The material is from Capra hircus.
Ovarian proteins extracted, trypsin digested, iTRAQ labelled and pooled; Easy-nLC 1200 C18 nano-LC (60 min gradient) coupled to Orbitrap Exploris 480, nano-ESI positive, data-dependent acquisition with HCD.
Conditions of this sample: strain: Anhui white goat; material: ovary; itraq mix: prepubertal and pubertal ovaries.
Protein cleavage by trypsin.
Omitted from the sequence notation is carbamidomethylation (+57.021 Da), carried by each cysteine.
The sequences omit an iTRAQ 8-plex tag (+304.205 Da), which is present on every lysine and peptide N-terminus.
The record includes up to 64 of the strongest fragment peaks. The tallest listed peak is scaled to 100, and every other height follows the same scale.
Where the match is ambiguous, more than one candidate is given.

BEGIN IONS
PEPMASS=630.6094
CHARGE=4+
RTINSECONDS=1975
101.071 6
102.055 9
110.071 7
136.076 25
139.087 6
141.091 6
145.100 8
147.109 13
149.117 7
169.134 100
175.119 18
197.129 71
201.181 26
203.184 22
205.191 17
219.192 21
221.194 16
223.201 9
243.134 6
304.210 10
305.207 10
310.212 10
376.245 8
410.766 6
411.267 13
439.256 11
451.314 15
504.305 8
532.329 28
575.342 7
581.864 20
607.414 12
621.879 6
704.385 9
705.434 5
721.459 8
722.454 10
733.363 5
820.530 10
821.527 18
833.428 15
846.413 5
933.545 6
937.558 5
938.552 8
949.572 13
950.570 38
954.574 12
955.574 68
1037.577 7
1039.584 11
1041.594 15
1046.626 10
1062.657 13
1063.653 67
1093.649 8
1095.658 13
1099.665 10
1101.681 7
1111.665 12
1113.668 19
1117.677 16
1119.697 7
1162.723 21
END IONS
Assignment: AAGAEEYAQQDVVKK
Certainty: very likely
Formula: C90[13C]21H183N28[15N]3O34
Calculated monoisotopic mass: 2518.4159 Da
Explained intensity: 10%
Bond coverage: 6 of 14
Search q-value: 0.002
From protein: 2',3'-cyclic-nucleotide 3'-phosphodiesterase (CNP, A0A452DTT0)
Protein's organism: Capra hircus
Measured neutral mass: 2518.408 Da
Order not fixed by the main ion series: A2-G3, Y7-K14
Ion assignments: 101.071 (Q immonium); 102.055 (E immonium); 136.076 (Y immonium); 376.245 (b1); 451.314 (y1); 504.305 (b3); 575.342 (b4); 704.385 (b5); 833.428 (b6)